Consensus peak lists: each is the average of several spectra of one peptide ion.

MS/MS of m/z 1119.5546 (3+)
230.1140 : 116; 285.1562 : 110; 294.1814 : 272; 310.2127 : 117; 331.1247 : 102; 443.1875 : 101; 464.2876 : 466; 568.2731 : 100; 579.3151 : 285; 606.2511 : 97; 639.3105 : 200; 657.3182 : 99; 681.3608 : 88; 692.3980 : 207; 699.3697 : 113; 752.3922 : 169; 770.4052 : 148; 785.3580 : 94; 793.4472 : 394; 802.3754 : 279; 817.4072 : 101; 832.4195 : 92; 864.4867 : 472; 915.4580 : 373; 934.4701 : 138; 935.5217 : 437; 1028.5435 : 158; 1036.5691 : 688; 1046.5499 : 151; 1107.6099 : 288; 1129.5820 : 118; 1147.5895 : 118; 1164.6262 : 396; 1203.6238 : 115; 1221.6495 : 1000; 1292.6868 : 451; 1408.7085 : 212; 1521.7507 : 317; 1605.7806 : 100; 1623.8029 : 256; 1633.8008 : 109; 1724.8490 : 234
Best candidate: ITIGGQEAYLTSDGNLTTNDAGGATAATLDGLFK
How sure: confident
PTMs: none | Monoisotopic mass: 3355.6420 Da | Bond coverage: 17 of 33 | Residues whose order the peaks leave open: I1-E7, Y9-L10, T11-L16, N19-D20, G31-L32, F33-K34
Fragment annotation: y2 (294.1814) | y4 (464.2876) | y5 (579.3151) | y6 (692.3980) | y7 (793.4472) | y8 (864.4867) | y9 (935.5217) | y10 (1036.5691) | y11 (1107.6099) | y12 (1164.6262) | y13 (1221.6495) | y14 (1292.6868) | y16 (1521.7507) | b7 (699.3697) | b8 (770.4052) | b10 (1046.5499) | b16 (1633.8008) | y17-17 (1605.7806) | b3-18 (310.2127) | b7-18 (681.3608) | b8-18 (752.3922) | b9-18 (915.4580) | b10-18 (1028.5435) | b11-18 (1129.5820) | internal GAT (230.1140) | internal GNL (285.1562) | internal TND (331.1247)

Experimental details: Species sampled: Escherichia coli. Note that fragmentation was by HCD.